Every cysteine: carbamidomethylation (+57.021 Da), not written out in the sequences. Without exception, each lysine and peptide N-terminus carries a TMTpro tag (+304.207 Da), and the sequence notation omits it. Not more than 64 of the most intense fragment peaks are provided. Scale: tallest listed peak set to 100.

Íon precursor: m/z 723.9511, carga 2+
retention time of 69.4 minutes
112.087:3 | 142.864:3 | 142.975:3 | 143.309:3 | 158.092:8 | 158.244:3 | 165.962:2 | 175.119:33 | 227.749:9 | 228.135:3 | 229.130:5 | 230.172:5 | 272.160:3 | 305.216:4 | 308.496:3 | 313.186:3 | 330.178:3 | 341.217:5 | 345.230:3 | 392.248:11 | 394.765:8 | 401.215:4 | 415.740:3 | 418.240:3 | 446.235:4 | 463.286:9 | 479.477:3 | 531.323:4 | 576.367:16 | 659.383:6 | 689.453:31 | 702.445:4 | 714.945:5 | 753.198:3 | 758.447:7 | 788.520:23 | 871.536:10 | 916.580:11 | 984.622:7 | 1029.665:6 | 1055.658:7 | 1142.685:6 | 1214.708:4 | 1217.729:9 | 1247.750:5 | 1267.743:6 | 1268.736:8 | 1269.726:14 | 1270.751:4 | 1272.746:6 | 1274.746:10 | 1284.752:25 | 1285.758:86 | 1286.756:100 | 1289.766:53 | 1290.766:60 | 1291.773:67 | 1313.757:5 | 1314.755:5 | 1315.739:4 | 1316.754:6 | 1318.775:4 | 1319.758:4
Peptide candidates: {"SALLVQLATAR": "99%"}
Modified residues: only the fixed ones
Chemical formula: C58[13C]7H116N16[15N]2O18
Monoisotopic mass: 1445.8891 Da
Precursor error: -1.0 ppm
Backbone bonds with an ion: 8 of 10
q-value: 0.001
Residues the ladder does not order: A8-A10
Assignments: 112.087 immonium R-17; 158.092 y1-17; 175.119 y1; 229.130 y2-17; 305.216 whole tag; 313.186 internal QLA; 330.178 y3-17; 341.217 internal LVQ; 392.248 b1; 401.215 y4-17; 418.240 y4; 463.286 b2; 531.323 y5; 576.367 b3; 659.383 y6; 689.453 b4; 714.945 precursor-18(2+); 758.447 y7; 788.520 b5; 871.536 y8; 916.580 b6; 984.622 y9; 1029.665 b7; 1055.658 y10

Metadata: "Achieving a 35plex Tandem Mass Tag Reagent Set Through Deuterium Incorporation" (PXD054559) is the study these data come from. Sample: Homo sapiens. Sample details: material: cells. Peptides were produced with trypsin as the protease. Fragmentation by HCD.